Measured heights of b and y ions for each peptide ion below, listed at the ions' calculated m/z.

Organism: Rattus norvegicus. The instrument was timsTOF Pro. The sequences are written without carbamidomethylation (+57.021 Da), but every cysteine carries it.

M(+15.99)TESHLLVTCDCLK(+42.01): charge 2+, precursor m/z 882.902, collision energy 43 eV
189.123 76 y1
302.207 100 y2
462.238 37 y3
465.165 52 b4
577.265 68 y4
602.224 55 b5
715.308 78 b6
737.296 69 y5
828.392 40 b7
838.343 62 y6
927.460 81 b8
937.412 48 y7
1028.508 85 b9
1050.496 22 y8
1188.539 32 b10
1303.566 16 b11
1576.680 41 b13

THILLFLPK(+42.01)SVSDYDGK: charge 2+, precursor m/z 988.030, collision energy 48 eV
204.134 50 y2
239.114 80 b2
319.161 41 y3
352.198 93 b3
465.282 95 b4
482.225 61 y4
578.366 91 b5
597.251 56 y5
684.284 46 y6
725.434 100 b6
783.352 37 y7
838.519 76 b7
870.384 41 y8
935.571 27 b8
1040.490 7 y9
1105.677 24 b9
1137.542 52 y10
1250.626 29 y11
1291.777 10 b11
1397.695 27 y12
1510.779 15 y13
1623.863 15 y14
1656.900 24 b14

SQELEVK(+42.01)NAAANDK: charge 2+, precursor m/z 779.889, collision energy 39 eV
216.098 33 b2
262.140 78 y2
345.140 80 b3
376.183 34 y3
447.220 100 y4
458.225 62 b4
518.257 33 y5
587.267 37 b5
589.294 27 y6
686.336 37 b6
703.337 41 y7
856.441 35 b7
873.442 81 y8
970.484 29 b8
972.511 62 y9
1041.521 16 b9
1101.553 26 y10
1112.558 9 b10
1214.638 9 y11
1343.680 24 y12

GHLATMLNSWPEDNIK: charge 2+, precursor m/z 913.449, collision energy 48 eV
308.172 100 b3
374.240 30 y3
379.209 30 b4
480.257 27 b5
489.267 63 y4
611.297 23 b6
618.309 56 y5
715.362 57 y6
724.381 38 b7
838.424 22 b8
901.441 19 y7
925.456 40 b9
988.473 27 y8
1102.516 41 y9
1215.600 31 y10
1346.641 15 y11
1452.658 22 b13
1518.726 42 y13
1631.810 45 y14

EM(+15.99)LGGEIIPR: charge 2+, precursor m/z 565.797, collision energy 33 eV
272.172 100 y2
277.085 26 b2
385.256 33 y3
390.169 61 b3
498.340 73 y4
684.404 50 y6
741.425 50 y7
746.339 20 b7
854.509 35 y8
1001.545 94 y9

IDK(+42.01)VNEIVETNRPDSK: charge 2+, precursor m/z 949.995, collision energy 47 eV
229.118 77 b2
234.145 61 y2
399.224 62 b3
446.225 76 y4
498.292 100 b4
602.326 74 y5
612.335 48 b5
716.369 70 y6
741.378 43 b6
817.416 89 y7
854.462 12 b7
946.459 57 y8
953.530 52 b8
1045.527 48 y9
1082.573 35 b9
1158.611 43 y10
1287.654 10 y11
1297.663 12 b11
1401.697 34 y12
1453.765 54 b12

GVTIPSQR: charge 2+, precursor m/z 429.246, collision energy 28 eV
258.145 81 b3
390.210 38 y3
487.262 100 y4
555.314 34 b6
600.346 12 y5
683.372 27 b7
701.394 99 y6